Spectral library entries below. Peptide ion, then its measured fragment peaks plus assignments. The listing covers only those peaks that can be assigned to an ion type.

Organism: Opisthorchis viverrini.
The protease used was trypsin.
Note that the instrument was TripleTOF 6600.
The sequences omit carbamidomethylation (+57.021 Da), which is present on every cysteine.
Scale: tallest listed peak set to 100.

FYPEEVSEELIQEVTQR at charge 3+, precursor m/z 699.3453
120.0772 = 20 (a1)
136.0762 = 29 (imm. Y)
175.1212 = 24 (y1)
258.1090 = 15 (int QE)
283.1430 = 31 (a2)
303.1718 = 20 (y2)
311.1484 = 27 (b2)
371.7032 = 21 (y6-H2O++)
372.1981 = 21 (y6-NH3++)
404.2231 = 28 (y3)
437.2498 = 16 (y7++)
455.2164 = 15 (int PEEV)
503.2944 = 78 (y4)
632.3335 = 80 (y5)
760.4044 = 100 (y6)
765.3488 = 21 (b6)
873.4757 = 15 (y7)
884.9277 = 15 (y15-NH3++)
893.4500 = 15 (y15++)
981.4510 = 10 (b8)
986.5751 = 24 (y8)
1092.4628 = 20 (b9-H2O)
1110.4608 = 29 (b9)
1115.6434 = 16 (y9)
1223.5608 = 66 (b10)
1331.6536 = 24 (y11)
1336.6205 = 40 (b11)
Probability: 0.99